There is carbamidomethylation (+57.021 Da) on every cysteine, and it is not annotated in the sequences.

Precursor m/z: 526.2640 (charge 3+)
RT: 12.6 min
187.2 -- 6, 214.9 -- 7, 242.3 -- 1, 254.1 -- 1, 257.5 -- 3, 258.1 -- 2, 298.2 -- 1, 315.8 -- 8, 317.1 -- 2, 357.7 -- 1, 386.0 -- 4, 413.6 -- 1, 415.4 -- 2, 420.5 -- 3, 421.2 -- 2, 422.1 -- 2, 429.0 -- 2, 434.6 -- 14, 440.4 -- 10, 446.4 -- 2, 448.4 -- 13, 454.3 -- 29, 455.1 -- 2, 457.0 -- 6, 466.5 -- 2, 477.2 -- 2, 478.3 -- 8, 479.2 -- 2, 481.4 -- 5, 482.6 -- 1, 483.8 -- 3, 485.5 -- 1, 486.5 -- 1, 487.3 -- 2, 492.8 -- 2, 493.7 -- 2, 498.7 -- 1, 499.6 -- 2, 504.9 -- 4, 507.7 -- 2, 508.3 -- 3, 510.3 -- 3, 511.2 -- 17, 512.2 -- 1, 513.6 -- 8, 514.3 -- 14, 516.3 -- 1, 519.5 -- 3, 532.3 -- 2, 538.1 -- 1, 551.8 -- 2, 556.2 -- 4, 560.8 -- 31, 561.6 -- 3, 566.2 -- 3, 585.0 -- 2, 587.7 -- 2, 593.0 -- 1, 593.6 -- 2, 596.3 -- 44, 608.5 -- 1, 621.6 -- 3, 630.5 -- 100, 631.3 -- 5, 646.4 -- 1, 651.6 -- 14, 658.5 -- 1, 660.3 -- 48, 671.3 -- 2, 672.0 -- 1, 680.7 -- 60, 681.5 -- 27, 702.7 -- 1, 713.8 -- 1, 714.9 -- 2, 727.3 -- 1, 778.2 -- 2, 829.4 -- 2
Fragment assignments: 511.2 [y_9^2]; 560.8 [y_10^2 +V]; 596.3 [y_11^2 +A]; 660.3 [y_12^2 +Q]; 440.4 [y_12^3]; 386.0 [b_4]; 457.0 [b_5 +A]; 556.2 [b_6 +V]; 566.2 [b_11^2]; 630.5 [b_12^2 +E]; 434.6 [y_12-H2O^3]; 651.6 [y_12-NH3^2 or y_12-H2O^2]
ID: SGIQAVDKGQM(+15.99)EAAR (confidence 0.99)
Calculated monoisotopic mass: 1575.7675 Da; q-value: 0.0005; From protein: Amino acid ABC transporter membrane protein (PAAT family) (C8U37_11457, A0A2T5IHL1); Protein's organism: Trichococcus patagoniensis; Precursor neutral mass: 1575.770 Da; Order not shown by the fragments: S1-I3, D7-M11, A13-R15

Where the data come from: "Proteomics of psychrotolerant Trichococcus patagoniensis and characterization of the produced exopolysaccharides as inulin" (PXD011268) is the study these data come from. Organism: Trichococcus patagoniensis. Experimental condition: strain: DSM 18806T; material: cells; treatment: growth at 30 °C; extract: French press lysate, in-gel tryptic digest; fraction: gel slice d. The protease here was trypsin. Precursors were fragmented using CID; instrument: LTQ Orbitrap. Fragments were measured at unit resolution, so match them within 0.5 m/z.